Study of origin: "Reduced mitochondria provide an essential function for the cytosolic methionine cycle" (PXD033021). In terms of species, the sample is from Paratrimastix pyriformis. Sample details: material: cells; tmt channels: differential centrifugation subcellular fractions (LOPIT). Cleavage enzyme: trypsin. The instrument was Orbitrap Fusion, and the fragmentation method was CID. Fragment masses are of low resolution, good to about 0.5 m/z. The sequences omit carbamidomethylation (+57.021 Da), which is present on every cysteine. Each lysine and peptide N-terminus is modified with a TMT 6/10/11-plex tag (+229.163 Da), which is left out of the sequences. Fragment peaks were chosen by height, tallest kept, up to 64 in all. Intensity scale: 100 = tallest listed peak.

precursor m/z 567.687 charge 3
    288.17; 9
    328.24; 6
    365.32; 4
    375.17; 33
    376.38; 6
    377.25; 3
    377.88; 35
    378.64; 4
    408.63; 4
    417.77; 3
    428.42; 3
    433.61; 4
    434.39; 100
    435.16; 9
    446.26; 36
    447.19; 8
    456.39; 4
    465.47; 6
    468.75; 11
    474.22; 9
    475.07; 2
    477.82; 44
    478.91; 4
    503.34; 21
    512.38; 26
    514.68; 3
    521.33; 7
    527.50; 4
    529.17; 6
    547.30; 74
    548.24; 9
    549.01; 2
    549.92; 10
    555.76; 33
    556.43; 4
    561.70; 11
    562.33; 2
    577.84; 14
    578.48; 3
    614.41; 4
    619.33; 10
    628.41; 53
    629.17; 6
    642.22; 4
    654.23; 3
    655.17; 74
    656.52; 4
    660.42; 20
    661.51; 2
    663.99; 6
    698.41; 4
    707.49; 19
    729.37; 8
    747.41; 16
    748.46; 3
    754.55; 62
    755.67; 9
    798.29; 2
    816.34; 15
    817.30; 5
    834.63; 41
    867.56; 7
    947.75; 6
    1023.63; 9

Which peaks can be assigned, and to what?
y2 +LR = 288.17, y3 +S = 375.17, y4 +A = 446.26, y5 +T = 547.30, y6 +L = 660.42, y7 +S = 747.41, y8 +S = 834.63, y8²⁺ = 417.77, y9²⁺ +I = 474.22, b2 +LI = 456.39, b3 +A = 527.50, b5 +QV = 754.55, b5²⁺ = 377.88, b6 +I = 867.56, b6²⁺ = 434.39, b7²⁺ +S = 477.82, b8²⁺ +S = 521.33, b9²⁺ +L = 577.84, b10²⁺ +T = 628.41, b11²⁺ +A = 663.99, b12²⁺ +S = 707.49, y7-H2O = 729.37, b7-H2O²⁺ = 468.75, b8-H2O = 1023.63, b8-H2O²⁺ = 512.38, b10-H2O²⁺ = 619.33, b11-H2O²⁺ = 655.17, b12-H2O²⁺ = 698.41, parent-H2O³⁺ = 561.70, y4 M+1 = 447.19, y5 M+1 = 548.24, y6 M+1 = 661.51, y7 M+1 = 748.46, b5 M+1 = 755.67

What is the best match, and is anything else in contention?
1) LIAQVISSLTASLR (99%)

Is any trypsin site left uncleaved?
No.

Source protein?
Tubulin alpha chain (PAPYR_3322, A0ABQ8UMB2), residues 230 to 243.

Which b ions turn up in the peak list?
b2, b3, b5, b6, b7, b8, b9, b10, b11 and b12.

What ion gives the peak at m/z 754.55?
The identity of the m/z 754.55 peak is b5: the first 5 residues (LIAQV), charge 1+.